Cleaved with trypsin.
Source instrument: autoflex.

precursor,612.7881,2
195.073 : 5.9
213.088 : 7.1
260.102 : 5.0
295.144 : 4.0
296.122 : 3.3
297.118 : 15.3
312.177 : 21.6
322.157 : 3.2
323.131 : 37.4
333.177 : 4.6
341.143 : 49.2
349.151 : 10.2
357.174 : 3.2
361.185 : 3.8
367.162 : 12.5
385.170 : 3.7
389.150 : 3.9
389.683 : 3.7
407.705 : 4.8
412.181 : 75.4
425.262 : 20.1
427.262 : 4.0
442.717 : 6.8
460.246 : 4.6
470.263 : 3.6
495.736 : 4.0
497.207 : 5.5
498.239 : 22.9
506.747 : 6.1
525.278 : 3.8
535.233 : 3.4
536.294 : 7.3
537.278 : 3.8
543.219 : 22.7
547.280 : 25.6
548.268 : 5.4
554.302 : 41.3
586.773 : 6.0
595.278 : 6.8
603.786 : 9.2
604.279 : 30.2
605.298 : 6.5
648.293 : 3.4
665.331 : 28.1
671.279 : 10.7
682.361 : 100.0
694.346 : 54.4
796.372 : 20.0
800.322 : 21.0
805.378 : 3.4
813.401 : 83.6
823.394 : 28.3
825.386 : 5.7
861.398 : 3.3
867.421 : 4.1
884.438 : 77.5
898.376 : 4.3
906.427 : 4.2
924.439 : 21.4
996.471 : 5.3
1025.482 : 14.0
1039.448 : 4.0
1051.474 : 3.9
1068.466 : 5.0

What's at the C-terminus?
Arginine, symbol R.

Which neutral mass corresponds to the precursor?
Evaluating 2 × (m/z − 1.00728) gives 1223.562 Da.

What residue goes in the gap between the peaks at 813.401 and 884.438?
Measured gap 71.037 versus residue mass 71.037: a match to alanine (A).

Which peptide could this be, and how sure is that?
[-17.0265]-QTQAMQELHR
Certainty: very strong, 99%

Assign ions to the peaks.
195.073: b2-18, 213.088: b2, 312.177: y2, 323.131: b3-18, 341.143: b3, 389.150: MQE internal, 412.181: b4, 425.262: y3, 498.239: y8-17^2, 506.747: y8^2, 536.294: y4-18, 537.278: y4-17, 543.219: b5, 548.268: y9-18^2, 554.302: y4, 603.786: precursor-18^2, 604.279: precursor-17^2, 665.331: y5-17, 671.279: b6, 682.361: y5, 796.372: y6-17, 800.322: b7, 813.401: y6, 884.438: y7
Probably co-isolated: EATTEFSVDAR/2 at m/z 613.28, with 460.246: y4, 547.280: y5, 694.346: y6, 823.394: y7, 924.439: y8, 1025.482: y9